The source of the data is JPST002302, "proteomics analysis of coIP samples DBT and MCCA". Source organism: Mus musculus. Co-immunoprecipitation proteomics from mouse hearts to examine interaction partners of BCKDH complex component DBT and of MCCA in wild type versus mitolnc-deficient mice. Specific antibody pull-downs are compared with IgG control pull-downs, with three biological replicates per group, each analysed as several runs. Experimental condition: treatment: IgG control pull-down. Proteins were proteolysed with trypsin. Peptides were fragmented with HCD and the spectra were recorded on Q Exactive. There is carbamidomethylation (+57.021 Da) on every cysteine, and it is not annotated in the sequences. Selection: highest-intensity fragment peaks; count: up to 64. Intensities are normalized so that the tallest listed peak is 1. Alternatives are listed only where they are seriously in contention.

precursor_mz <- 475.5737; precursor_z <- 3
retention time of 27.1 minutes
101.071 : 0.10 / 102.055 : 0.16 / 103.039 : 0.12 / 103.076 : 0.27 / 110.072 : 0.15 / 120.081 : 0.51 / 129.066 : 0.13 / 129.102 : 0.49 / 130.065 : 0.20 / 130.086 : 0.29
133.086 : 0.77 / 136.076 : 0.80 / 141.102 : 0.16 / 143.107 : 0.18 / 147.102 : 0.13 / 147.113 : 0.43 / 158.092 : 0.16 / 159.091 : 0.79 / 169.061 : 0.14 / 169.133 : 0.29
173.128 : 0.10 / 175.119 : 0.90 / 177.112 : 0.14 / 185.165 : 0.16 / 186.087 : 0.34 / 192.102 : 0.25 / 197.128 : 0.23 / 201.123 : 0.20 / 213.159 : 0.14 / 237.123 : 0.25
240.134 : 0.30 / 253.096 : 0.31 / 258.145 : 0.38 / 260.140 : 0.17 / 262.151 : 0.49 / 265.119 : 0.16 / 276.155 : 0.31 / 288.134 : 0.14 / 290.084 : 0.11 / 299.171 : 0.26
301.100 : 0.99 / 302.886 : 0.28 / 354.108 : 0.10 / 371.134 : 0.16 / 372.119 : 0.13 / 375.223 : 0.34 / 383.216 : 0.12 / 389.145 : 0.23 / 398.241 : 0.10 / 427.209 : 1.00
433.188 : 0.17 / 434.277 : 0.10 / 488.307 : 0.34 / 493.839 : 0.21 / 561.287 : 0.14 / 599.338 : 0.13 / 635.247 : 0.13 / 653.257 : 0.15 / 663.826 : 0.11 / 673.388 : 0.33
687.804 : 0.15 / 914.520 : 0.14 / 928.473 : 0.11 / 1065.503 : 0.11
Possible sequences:
1. YTWSDVGQLVEK 99%
Precursor error: +0.6 ppm; Cleavages seen: 7 of 11; Source protein: Glycogen debranching enzyme (Agl, F8VPN4); Residues: 192-203; Organism: Mus musculus; Precursor neutral mass: 1423.699 Da
Peak labels:
136.076 → Y immonium
159.091 → W immonium
129.102 → y1-H2O
147.113 → y1
258.145 → y2-H2O
375.223 → y3
488.307 → y4
673.388 → y6
276.155 → y2
130.086 → y1-NH3
299.171 → int(GQL)
237.123 → a2
389.145 → int(WSD)
433.188 → b3-H2O
102.055 → E immonium
265.119 → b2
371.134 → int(WSD-H2O)
653.257 → b5
599.338 → y5-NH3
635.247 → b5-H2O
398.241 → int(VGQL)
101.071 → Q immonium